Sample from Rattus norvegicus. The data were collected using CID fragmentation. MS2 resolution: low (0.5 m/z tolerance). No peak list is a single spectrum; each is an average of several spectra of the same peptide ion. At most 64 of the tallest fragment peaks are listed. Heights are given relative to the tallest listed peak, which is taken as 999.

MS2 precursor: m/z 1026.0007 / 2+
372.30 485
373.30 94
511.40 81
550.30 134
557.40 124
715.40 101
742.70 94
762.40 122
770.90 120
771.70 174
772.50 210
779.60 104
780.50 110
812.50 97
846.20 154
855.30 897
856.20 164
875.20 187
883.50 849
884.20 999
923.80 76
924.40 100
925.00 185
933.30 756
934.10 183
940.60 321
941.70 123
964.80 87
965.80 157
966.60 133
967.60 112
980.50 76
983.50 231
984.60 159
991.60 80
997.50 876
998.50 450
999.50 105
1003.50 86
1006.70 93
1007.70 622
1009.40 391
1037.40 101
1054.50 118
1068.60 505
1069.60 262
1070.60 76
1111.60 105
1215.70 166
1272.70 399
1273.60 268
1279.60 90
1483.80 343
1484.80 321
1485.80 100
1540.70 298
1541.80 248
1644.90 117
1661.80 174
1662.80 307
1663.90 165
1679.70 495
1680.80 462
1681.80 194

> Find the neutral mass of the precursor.
2049.987 Da [(m/z − 1.00728) × 2].

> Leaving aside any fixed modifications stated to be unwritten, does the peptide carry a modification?
No, none to report.

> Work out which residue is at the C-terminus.
Lysine (K)

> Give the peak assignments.
  372.30 y4
  557.40 y6
  715.40 y8
  772.50 y9
  940.60 y11
  997.50 y12
  1068.60 y13
  1215.70 y14
  1272.70 y15
  1483.80 y17
  742.70 y17++
  1540.70 y18
  770.90 y18++
  855.30 y20++
  883.50 y21++
  933.30 y22++
  511.40 b6
  983.50 b11
  1054.50 b12
  1111.60 b13
  1279.60 b15
  1679.70 b20
  980.50 y12-NH3
  550.30 b7-H2O
  762.40 b9-NH3
  1661.80 b20-H2O
  1662.80 b20-NH3
  373.30 y4 isotope
  941.70 y11 isotope
  984.60 b11 isotope
  998.50 y12 isotope
  1069.60 y13 isotope
  1273.60 y15 isotope
  1484.80 y17 isotope
  1541.80 y18 isotope
  1663.90 b20-NH3 isotope
  1680.80 b20 isotope

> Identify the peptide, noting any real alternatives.
GEVGPAGPNGFAGPAGSAGQPGAK
How sure: 99%

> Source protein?
Collagen alpha-2(I) chain (Col1a2, P02466), residues 721 to 744.